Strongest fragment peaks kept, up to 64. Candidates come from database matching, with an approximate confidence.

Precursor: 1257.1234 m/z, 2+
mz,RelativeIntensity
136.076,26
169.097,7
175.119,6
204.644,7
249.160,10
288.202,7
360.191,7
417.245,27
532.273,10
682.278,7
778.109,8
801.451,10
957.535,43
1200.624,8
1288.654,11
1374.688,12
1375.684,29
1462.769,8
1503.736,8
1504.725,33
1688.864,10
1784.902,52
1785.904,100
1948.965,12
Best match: YLTTSYPALESSGADGVAVVDELR
Confidence: high, 90%
Runners-up: -
Mods: none
Theoretical neutral mass: 2512.2333 Da
Error: -0.4 ppm
Bond coverage: 10 of 23
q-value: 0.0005
Protein match: Exportin-2 (KK1_000822, A0A151SIL6)
Observed mass: 2512.232 Da
Fragment annotation: 136.076 Y immonium, 169.097 int(PA), 175.119 y1, 249.160 a2, 288.202 y2, 360.191 b3-18, 417.245 y3, 532.273 y4, 801.451 y7, 957.535 y9, 1200.624 y12, 1374.688 y14, 1503.736 y15, 1784.902 y18, 1785.904 y18+i

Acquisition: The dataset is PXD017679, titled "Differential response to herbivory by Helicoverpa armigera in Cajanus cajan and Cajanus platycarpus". Taxonomy: Cajanus cajan. Proteolytic enzyme: trypsin. Instrument of acquisition: Q Exactive HF.